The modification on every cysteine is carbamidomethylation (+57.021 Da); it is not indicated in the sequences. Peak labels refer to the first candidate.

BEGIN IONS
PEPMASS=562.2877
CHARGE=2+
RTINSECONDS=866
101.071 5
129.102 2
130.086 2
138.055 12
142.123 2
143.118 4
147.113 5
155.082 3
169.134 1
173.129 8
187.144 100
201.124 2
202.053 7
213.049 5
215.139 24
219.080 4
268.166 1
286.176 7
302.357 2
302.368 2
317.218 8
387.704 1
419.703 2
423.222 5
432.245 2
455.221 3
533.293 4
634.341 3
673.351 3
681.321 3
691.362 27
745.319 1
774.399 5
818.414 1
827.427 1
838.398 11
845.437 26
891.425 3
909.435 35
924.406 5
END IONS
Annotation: y(1) +K (147.113), y(3) +GL (317.218), y(4) +D (432.245), y(5) +T (533.293), y(6) +T (634.341), y(7) +G (691.362), y(8) +M[Oxidation] (838.398), y(8)^2+ (419.703), y(9) +A (909.435), y(9)^2+ (455.221), b(2) +TI (215.139), b(3) +A (286.176), y(1)-H2O (129.102), y(1)-NH3 (130.086), y(7)-H2O (673.351), y(8)-CH4SO (774.399), y(8)-CH4SO^2+ (387.704), y(9)-CH4SO (845.437), y(9)-H2O (891.425), y(9)-CH4SO^2+ (423.222), b(3)-H2O (268.166), a(2) (187.144), internal AM[Oxidation] (219.080)
Call: TIAM[Oxidation]GTTDGLK 99%
Mods: oxidation on M4; Formula: C46H82N12O18S; Theoretical neutral mass: 1122.5591 Da; From protein: ATP synthase subunit beta (atpD, Q5ZRA1); Position in protein: 52-62; Stretches of unproven order: T1-I2, G9-L10

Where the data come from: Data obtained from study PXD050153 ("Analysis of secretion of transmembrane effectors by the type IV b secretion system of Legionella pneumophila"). Biological source: Legionella pneumophila. Digestion enzyme: trypsin. Instrument: Q Exactive (fragmentation by HCD).